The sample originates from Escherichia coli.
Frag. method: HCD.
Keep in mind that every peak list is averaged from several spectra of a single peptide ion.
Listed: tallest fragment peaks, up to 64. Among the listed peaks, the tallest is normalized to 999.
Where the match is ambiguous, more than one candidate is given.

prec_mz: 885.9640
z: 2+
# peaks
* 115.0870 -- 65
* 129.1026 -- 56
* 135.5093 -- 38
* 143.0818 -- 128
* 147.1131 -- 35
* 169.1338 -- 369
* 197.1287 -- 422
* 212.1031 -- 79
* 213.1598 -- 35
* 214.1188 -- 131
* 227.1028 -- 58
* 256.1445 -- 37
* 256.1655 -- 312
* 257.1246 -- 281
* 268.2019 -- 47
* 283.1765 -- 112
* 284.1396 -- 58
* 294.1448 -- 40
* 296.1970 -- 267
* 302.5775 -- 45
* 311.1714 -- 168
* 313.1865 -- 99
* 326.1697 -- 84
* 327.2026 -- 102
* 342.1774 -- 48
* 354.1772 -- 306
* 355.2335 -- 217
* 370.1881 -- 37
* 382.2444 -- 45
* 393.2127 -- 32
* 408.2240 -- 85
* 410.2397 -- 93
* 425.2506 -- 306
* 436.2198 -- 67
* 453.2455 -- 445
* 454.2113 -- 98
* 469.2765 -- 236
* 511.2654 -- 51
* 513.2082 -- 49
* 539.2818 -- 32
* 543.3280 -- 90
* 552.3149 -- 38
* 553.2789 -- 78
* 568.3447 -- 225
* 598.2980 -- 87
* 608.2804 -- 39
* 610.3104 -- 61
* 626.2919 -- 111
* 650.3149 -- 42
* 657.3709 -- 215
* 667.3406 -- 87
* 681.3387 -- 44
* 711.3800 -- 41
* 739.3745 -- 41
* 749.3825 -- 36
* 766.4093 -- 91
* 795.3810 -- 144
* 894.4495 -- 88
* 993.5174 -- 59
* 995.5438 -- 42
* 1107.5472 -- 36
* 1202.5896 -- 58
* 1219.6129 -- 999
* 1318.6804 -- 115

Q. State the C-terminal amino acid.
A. K, lysine.

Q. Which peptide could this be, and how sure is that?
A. [+43.0058]-VNPVVPEVVNQVC[+57.0215]FK 0.99

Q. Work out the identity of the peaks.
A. {"147.11": "y(1)+", "454.21": "y(3)+", "553.28": "y(4)+", "681.34": "y(5)+", "795.38": "y(6)+", "894.45": "y(7)+", "993.52": "y(8)+", "1219.61": "y(10)+", "610.31": "y(10)++", "1318.68": "y(11)+", "143.08": "b(1)+", "257.12": "b(2)+", "354.18": "b(3)+", "453.25": "b(4)+", "552.31": "b(5)+", "129.10": "y(1)-H2O+", "1202.59": "y(10)-NH3+", "436.22": "b(4)-NH3+", "115.09": "a(1)+", "425.25": "a(4)+", "296.20": "PVV internal", "311.17": "NPV internal", "313.19": "VVN internal", "326.17": "VPE internal", "342.18": "VNQ internal", "410.24": "NPVV internal", "539.28": "PEVVN internal", "667.34": "PEVVNQ internal"}

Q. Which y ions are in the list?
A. y1, y3, y4, y5, y6, y7, y8, y10 and y11.

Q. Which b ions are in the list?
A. b1, b2, b3, b4 and b5.

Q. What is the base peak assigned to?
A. m/z 1219.6129 is y(10)+: the last 10 residues (PEVVNQVCFK), charge 1+.

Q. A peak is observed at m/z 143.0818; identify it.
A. The annotation at m/z 143.0818 is b(1)+, which stands for the first residue (V), charge 1+.